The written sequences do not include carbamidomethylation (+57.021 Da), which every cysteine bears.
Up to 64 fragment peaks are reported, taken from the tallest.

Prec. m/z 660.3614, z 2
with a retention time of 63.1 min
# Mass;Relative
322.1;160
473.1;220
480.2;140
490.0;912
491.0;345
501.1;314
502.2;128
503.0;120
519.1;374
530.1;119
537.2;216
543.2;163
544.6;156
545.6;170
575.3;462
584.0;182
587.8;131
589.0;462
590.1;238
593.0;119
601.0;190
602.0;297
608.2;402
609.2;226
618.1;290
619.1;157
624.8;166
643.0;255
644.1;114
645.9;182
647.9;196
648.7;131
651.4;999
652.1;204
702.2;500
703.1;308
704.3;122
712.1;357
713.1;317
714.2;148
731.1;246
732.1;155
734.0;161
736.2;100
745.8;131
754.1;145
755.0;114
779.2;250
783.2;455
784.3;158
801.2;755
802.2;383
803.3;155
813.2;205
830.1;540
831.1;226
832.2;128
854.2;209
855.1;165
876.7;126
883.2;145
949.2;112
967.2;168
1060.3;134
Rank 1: GINSFVLVN(+0.98)DLK (prob. 80%)
Observed mass: 1318.708 Da
What each peak is: 490.0 (y4), 589.0 (y5), 702.2 (y6), 801.2 (y7), 575.3 (y10^2+), 519.1 (b5), 618.1 (b6), 731.1 (b7), 830.1 (b8), 1060.3 (b10), 501.1 (b5-H2O), 651.4 (precursor-H2O^2+), 491.0 (y4 iso1), 502.2 (b5-H2O iso1), 590.1 (y5 iso1), 619.1 (b6 iso1), 802.2 (y7 iso1), 831.1 (b8 iso1)

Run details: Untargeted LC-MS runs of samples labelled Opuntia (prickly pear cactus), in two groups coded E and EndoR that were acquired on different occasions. enzyme=trypsin. Ion dissociation was performed by CID. MS2 resolution: low (0.5 m/z tolerance).